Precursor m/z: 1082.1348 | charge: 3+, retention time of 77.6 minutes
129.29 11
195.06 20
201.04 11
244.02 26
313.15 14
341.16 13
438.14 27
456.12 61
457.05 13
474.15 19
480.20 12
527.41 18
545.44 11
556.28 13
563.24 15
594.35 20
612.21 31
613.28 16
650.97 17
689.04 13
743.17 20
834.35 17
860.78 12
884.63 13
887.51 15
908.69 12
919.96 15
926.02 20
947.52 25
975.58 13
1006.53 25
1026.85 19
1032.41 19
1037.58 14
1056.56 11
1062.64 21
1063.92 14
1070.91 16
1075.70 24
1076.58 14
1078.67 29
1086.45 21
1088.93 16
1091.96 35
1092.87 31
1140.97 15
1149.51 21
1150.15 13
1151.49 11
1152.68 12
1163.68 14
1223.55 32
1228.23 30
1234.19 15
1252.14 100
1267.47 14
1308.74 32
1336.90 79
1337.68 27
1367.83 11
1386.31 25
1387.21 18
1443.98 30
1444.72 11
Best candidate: ETGADVGLGFDGDGDRC(cam)GVVDDEGEEIFADK
Assignment confidence: 90%
Share of listed intensity explained: 37%; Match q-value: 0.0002; Precursor neutral mass: 3243.383 Da; Order not fixed by the main ion series: E1-A4, G7-F10, D13-D15, R16-V20, G24-I27, F28-K31
Fragment ions: 1336.90 (y25^2+), 456.12 (b5-18), 1091.96 (y20^2+), 612.21 (b7-18), 1443.98 (y27^2+), 1386.31 (y26^2+), 947.52 (b10), 1062.64 (b11), 1149.51 (y21^2+), 474.15 (b5), 834.35 (y7-17), 613.28 (b7-18 M+1), 919.96 (y16^2+), 1063.92 (y19^2+), 1267.47 (y11), 1037.58 (y9), 341.16 (b4-18), 457.05 (b5-18 M+1), 1152.68 (y10), 480.20 (y4), 908.69 (y8)

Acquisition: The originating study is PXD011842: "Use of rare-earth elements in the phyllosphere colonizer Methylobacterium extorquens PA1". This one is from Methylorubrum extorquens PA1. Digestion: trypsin. The fragmentation method was HCD, and the measurements were made on Orbitrap Fusion. The fragment scans are low resolution (about ±0.5 m/z).